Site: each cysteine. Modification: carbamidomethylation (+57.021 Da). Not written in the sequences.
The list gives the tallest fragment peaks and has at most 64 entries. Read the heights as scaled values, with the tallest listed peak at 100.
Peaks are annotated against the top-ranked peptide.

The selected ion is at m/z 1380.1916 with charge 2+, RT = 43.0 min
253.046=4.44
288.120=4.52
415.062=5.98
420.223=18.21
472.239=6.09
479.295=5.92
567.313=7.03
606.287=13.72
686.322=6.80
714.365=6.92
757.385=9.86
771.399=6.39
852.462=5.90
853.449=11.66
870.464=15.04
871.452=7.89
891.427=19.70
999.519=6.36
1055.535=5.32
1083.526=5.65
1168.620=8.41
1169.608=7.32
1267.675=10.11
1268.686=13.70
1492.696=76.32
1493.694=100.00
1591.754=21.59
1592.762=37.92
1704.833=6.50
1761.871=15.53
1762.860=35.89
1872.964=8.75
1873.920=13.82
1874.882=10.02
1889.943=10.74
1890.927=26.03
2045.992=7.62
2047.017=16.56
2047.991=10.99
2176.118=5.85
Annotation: 420.223 -> y4, 606.287 -> y6, 891.427 -> y9, 1492.696 -> y14, 1591.754 -> y15, 1704.833 -> y16, 1761.871 -> y17, 1889.943 -> y18, 2045.992 -> y20, 472.239 -> b5, 714.365 -> b7, 771.399 -> b8, 870.464 -> b9, 1055.535 -> b11, 1168.620 -> b12, 1267.675 -> b13, 567.313 -> b6-H2O, 852.462 -> b9-H2O, 288.120 -> internal ADT, 1268.686 -> b13 M+1, 1493.694 -> y14 M+1, 1592.762 -> y15 M+1
What it could be:
1. AIADTLEGVQGIVPELFDGLDADGSTR, probability 0.90
PTMs: none; Elemental formula: C119H191N31O44; Theoretical neutral mass: 2758.3661 Da; Precursor error: +0.9 ppm; Protein match: Glutamine--fructose-6-phosphate aminotransferase [isomerizing] (glmS, Q1DF02); Protein's organism: Myxococcus xanthus; Observed mass: 2758.369 Da

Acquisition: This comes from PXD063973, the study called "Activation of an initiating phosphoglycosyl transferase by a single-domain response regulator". The analysed material came from Myxococcus xanthus DK 1622. Sample conditions: strain: DK1622 background; material: cells. Proteolysis: trypsin. The fragmentation method was HCD, and the measurements were made on Orbitrap Exploris 480.